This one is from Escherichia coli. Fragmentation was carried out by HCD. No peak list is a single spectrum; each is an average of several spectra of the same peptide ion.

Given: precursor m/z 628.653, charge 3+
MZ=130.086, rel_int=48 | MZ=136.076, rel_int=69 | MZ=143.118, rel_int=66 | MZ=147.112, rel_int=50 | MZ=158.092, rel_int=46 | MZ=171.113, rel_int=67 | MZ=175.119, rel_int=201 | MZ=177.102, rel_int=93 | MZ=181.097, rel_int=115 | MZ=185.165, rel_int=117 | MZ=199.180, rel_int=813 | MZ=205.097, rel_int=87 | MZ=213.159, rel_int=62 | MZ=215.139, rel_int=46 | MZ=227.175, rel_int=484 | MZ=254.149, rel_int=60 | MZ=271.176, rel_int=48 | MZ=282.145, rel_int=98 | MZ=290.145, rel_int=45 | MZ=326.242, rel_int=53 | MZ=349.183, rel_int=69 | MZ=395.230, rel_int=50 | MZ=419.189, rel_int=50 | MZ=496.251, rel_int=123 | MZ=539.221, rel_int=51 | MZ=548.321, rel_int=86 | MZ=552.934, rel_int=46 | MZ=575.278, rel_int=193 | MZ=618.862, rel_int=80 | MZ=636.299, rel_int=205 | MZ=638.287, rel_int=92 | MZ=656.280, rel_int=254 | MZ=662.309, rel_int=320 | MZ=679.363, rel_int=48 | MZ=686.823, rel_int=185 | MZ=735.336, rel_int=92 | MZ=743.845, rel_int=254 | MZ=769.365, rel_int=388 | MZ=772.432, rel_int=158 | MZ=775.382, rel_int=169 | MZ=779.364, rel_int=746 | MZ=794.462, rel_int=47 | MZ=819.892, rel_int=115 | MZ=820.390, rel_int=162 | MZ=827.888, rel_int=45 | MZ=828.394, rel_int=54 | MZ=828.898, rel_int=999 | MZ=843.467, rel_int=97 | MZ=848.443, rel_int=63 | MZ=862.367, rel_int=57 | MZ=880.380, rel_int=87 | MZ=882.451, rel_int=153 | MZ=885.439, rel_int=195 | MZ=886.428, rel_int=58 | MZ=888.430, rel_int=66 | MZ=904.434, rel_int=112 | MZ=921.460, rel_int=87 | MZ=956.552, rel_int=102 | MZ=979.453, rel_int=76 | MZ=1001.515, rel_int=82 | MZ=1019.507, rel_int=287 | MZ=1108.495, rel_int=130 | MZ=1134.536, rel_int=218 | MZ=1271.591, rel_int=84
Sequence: LLVAN[Deamidated]THDHILC[Carbamidomethyl]FSSR
Confidence: very strong, 99%
Lower-ranked matches: none
Formula: C82H130N24O25S
Matched intensity: 43%
Bond coverage: 12 of 15
Protein's organism: Escherichia coli
Order not fixed by the main ion series: A4-N5
Peak identities:
175.119: y1
349.183: y3
496.251: y4
656.280: y5
769.365: y6
882.451: y7
1019.507: y8
1134.536: y9
1271.591: y10
636.299: y10++
686.823: y11++
227.175: b2
326.242: b3
158.092: y1-NH3
735.336: y12-H2O++
820.390: y14-H2O++
199.180: a2
143.118: int(VA-CO)
171.113: int(VA)
185.165: int(LV-CO)
213.159: int(LV)